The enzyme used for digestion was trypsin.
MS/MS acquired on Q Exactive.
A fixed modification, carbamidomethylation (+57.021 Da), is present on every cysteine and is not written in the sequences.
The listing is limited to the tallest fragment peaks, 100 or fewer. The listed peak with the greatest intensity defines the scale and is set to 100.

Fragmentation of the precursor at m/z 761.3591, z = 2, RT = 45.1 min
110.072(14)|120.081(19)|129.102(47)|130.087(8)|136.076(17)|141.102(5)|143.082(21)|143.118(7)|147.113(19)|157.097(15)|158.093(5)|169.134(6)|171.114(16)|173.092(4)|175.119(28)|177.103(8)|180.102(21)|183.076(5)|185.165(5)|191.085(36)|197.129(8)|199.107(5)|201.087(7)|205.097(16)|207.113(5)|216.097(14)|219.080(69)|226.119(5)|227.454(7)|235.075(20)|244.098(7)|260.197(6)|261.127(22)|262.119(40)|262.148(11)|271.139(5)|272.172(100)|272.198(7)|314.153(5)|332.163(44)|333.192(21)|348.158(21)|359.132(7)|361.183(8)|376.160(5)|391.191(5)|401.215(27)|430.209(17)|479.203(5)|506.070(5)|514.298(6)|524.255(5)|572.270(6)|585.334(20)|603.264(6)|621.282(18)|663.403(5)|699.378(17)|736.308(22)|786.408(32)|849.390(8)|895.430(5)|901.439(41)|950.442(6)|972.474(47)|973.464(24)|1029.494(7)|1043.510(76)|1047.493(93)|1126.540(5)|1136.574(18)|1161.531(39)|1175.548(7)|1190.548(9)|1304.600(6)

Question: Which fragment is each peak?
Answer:
m/z 175.12: y1 +R
m/z 272.17: y2 +P
m/z 401.22: y3 +E
m/z 514.30: y4 +I
m/z 585.33: y5 +A
m/z 699.38: y6 +N
m/z 786.41: y7 +S
m/z 901.44: y8 +D
m/z 972.47: y9 +A
m/z 1043.51: y10 +A
m/z 1190.55: y11 +M(+15.99)
m/z 219.08: b2 +SM
m/z 332.16: b3 +L
m/z 479.20: b4 +M(+15.99)
m/z 736.31: b7 +AAD
m/z 158.09: y1-NH3
m/z 314.15: b3-H2O
m/z 603.26: b6-H2O
m/z 191.09: a2
m/z 143.08: int. AA
m/z 261.13: int. LM(+15.99)

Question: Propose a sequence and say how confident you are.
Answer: SMLM(+15.99)AADSNAIEPR
Conf.: high, 99%

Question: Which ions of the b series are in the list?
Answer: b2, b3, b4 and b7.

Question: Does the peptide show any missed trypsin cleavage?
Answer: Zero.

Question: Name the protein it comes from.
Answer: Antibiotic biosynthesis protein (MXAN_3488, Q1D6P0), residues 393 to 406.

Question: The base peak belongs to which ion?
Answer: The signal at m/z 272.172 corresponds to y2, namely the last 2 residues (PR), charge 1+.